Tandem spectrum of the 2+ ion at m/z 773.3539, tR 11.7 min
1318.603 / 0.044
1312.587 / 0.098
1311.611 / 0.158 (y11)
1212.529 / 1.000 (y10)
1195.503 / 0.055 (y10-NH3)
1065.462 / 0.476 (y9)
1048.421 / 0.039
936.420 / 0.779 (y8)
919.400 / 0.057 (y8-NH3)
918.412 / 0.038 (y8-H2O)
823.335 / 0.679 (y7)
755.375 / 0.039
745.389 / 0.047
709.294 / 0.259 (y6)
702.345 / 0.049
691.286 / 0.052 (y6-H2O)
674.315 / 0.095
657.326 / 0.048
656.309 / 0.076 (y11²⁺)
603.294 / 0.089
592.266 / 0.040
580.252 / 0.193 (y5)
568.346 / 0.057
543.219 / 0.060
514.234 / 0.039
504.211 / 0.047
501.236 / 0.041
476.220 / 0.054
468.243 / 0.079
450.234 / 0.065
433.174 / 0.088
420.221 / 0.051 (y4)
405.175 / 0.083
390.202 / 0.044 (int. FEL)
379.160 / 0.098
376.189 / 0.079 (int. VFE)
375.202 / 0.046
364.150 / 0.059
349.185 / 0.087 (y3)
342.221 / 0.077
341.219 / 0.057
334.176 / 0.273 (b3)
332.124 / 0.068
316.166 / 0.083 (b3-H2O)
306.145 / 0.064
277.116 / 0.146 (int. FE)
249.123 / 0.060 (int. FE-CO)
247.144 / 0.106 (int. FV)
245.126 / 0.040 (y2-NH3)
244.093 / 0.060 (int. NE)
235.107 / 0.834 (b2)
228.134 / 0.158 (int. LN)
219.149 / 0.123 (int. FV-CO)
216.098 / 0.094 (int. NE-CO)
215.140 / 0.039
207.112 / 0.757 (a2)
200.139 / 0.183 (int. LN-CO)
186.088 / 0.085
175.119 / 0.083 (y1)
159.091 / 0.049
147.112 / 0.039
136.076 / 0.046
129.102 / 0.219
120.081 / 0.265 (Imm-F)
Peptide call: SFVFELNEC(cam)ASSR
Confidence: 0.99
Modifications: carbamidomethylation on C9
Formula: C66H100N18O23S
Error: +0.2 ppm
Matched intensity: 77%

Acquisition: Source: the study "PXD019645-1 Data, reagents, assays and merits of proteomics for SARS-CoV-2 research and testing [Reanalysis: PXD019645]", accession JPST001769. enzyme=trypsin. Source instrument: Orbitrap Fusion Lumos.